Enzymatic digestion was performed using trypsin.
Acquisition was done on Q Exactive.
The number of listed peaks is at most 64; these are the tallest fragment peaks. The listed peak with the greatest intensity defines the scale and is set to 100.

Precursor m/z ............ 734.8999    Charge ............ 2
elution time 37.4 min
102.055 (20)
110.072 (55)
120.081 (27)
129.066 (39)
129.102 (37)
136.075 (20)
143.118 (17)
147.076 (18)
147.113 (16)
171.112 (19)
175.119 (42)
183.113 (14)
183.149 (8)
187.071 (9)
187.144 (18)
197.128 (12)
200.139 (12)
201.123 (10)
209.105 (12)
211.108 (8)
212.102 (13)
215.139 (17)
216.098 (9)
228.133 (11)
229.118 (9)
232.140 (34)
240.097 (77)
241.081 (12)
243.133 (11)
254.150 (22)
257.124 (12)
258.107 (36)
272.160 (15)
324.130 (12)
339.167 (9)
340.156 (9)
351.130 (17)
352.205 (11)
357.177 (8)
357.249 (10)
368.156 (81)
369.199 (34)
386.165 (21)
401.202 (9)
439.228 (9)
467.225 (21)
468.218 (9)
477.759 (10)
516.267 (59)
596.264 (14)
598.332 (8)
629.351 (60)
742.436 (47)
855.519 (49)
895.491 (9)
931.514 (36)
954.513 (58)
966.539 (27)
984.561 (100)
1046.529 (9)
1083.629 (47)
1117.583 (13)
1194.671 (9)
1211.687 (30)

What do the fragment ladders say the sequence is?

The uncharged mass of the precursor at m/z 734.8999 (2+) is 1467.785 Da.

y ladder as read from the C-terminus, with water plus a proton (19.018) as the base:
y1 175.119: +156.101 = R
y2 232.140: +57.021 = G
y3 369.199: +137.059 = H
y4 516.267: +147.068 = F
y5 629.351: +113.084 = L/I
y6 742.436: +113.085 = L/I
y7 855.519: +113.083 = L/I
y8 984.561: +129.042 = E
y9 1083.629: +99.068 = V
y10 1211.687: +128.058 = Q
From the end of the y ladder to the whole peptide (MH+): 257.11 = a gap, perhaps A + W, or E + Q

Take a proton (1.007) as the start and read the b series from the N-terminus:
b2 258.107: +257.100 = a gap, perhaps A + W, or E + Q
b3 386.165: +128.058 = Q

These singly charged ions give only part of the sequence: [257.100]QVELLLFHGR. Read L as L or I.

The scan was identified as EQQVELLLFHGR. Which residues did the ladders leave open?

- EQ: calculated 257.101, observed 257.100
The whole peptide comes to 1467.783 Da, against 1467.785 measured.

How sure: 0.99
Annotated peaks:
175.119 y1
232.140 y2
369.199 y3
516.267 y4
629.351 y5
742.436 y6
855.519 y7
984.561 y8
1083.629 y9
1211.687 y10
258.107 b2
386.165 b3
1194.671 y10-NH3
240.097 b2-H2O
241.081 b2-NH3
368.156 b3-H2O
467.225 b4-H2O
596.264 b5-H2O
102.055 a1
200.139 int QV-CO
201.123 int VE-CO
211.108 int VE-H2O
215.139 int EL-CO
228.133 int QV
229.118 int VE
243.133 int EL
257.124 int QQ
339.167 int QVE-H2O
357.177 int QVE
110.072 H immonium
120.081 F immonium